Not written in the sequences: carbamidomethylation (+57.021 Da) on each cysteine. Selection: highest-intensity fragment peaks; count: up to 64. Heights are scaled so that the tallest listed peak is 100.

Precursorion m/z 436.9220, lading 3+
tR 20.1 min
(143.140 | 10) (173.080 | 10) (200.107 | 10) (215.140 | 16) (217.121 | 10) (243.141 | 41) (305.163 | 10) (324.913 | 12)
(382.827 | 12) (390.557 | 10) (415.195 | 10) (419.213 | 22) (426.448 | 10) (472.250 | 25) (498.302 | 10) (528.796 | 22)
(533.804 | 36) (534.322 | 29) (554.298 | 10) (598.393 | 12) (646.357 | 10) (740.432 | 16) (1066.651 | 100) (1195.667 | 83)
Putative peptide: LEAVRPFLHAR
Probability: 90%
Alternatives: none found
PTMs: none
Chemical formula: C60H97N19O14
Monoisotopic mass: 1307.7462 Da
Precursor error: -1.6 ppm
Explained intensity: 56%
Order not shown by the fragments: V4-R5, P6-R11
Peak annotations: a(2) = 215.140; b(2) = 243.141; y(8)++ = 498.302; y(9)++ = 533.804; y(6) = 740.432; y(9) = 1066.651; y(10) = 1195.667

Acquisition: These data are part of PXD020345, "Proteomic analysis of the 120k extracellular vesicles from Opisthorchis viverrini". In terms of species, the sample is from Opisthorchis viverrini. enzyme=trypsin. Data acquired on TripleTOF 6600.